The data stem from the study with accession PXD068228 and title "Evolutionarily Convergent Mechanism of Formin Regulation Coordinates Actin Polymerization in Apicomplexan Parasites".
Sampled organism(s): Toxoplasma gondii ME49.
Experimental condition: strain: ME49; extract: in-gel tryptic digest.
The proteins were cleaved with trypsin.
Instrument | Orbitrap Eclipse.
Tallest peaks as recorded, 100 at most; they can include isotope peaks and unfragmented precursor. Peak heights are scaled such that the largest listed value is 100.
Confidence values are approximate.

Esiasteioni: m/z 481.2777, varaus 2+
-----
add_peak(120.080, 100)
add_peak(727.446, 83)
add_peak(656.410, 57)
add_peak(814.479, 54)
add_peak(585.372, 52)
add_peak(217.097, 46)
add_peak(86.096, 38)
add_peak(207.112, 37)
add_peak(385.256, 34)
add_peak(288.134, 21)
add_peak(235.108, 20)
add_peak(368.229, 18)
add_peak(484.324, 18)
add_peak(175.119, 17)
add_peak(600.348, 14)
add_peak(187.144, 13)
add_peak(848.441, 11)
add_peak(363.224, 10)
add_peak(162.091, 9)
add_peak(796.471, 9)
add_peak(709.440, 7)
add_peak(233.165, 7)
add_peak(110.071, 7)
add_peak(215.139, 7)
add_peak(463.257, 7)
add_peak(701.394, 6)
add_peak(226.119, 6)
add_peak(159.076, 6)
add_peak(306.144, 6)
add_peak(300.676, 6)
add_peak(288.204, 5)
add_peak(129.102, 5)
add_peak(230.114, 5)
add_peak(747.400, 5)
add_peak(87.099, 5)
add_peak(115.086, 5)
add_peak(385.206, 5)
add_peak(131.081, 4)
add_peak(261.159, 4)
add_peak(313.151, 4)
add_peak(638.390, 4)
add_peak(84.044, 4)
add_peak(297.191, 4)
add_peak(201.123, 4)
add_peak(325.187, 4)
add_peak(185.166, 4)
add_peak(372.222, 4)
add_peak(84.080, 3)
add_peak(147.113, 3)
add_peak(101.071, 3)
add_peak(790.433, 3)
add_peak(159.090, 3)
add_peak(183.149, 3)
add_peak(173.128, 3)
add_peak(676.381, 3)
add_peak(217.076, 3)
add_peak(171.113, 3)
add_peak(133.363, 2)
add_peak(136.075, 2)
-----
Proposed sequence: FSAATVPLR
Posterior probability: 0.99
Molecular formula: C44H72N12O12
Monoisotopic mass: 960.5393 Da
Precursor error: +1.6 ppm
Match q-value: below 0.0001
Source protein: Sel1 repeat-containing protein (TGME49_254490, S8F782)
Organism: Toxoplasma gondii
Neutral mass: 960.541 Da
Explained peaks: 175.119: y1, 288.204: y2, 385.256: y3, 484.324: y4, 585.372: y5, 656.410: y6, 727.446: y7, 814.479: y8, 235.108: b2, 306.144: b3, 368.229: y3-NH3, 709.440: y7-H2O, 796.471: y8-H2O, 217.097: b2-H2O, 288.134: b3-H2O, 207.112: a2, 131.081: int(SA-CO), 159.076: int(SA), 173.128: int(TV-CO), 201.123: int(TV), 230.114: int(SAA), 86.096: imm L/I, 120.080: imm F, 87.099: imm L/I isotope